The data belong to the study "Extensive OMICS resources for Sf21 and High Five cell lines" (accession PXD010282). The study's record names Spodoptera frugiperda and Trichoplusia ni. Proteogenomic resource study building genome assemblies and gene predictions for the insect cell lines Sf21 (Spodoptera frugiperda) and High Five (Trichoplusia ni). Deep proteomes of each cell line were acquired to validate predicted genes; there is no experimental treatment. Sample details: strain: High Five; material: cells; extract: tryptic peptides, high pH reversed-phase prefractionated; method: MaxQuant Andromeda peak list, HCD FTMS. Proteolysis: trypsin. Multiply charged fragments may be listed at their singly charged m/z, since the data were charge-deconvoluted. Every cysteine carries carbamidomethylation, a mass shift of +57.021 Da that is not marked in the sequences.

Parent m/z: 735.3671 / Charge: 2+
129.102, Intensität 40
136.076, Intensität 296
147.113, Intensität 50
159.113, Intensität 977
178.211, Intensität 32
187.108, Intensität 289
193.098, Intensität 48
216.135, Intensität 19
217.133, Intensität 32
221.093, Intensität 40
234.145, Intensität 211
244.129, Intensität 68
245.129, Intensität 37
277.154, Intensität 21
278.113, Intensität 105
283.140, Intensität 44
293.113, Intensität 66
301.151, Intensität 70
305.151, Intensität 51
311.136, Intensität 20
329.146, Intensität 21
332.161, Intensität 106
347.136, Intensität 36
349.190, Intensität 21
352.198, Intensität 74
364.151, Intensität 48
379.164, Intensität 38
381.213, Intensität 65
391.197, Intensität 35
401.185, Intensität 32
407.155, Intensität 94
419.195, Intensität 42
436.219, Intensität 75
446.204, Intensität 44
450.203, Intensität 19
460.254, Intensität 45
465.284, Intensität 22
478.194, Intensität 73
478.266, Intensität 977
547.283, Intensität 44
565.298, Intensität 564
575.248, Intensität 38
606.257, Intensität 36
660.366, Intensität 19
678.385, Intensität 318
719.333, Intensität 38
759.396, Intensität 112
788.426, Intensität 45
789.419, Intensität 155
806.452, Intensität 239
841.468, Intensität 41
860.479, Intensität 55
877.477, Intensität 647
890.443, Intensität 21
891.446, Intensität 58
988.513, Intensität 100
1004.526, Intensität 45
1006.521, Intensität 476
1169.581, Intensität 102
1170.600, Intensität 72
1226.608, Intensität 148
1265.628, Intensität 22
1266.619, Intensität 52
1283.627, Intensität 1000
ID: SVGGYEAQLSPFSK
ID confidence: very high, 99%
Other candidates: nothing close
Chemical formula: C66H100N16O22; Calculated mass: 1468.7198 Da; Intensity explained: 85%; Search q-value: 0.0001; Protein match: Uncharacterized protein LOC113501208 (LOC113501208, A0A7E5WBJ3); Residues: 95-108; Organism: Trichoplusia ni; Measured neutral mass: 1468.720 Da; Order not fixed by the main ion series: S1-V2, A7-Q8
Ions assigned: 147.113 y1, 234.145 y2, 381.213 y3, 478.266 y4, 565.298 y5, 678.385 y6, 877.477 y8, 1006.521 y9, 1169.581 y10, 1226.608 y11, 1283.627 y12, 187.108 b2, 244.129 b3, 301.151 b4, 129.102 y1-H2O, 460.254 y4-H2O, 547.283 y5-H2O, 660.366 y6-H2O, 788.426 y7-H2O, 789.419 y7-NH3, 988.513 y9-H2O, 1265.628 y12-H2O, 283.140 b4-H2O, 446.204 b5-H2O, 575.248 b6-H2O, 159.113 a2, 216.135 a3, 193.098 internal GY-CO, 217.133 internal PF-CO, 221.093 internal GY, 245.129 internal PF, 278.113 internal GGY, 293.113 internal YE, 311.136 internal EAQ-H2O, 329.146 internal EAQ, 332.161 internal SPF, 364.151 internal YEA, 407.155 internal GGYE, 419.195 internal SPFS, 136.076 imm(Y)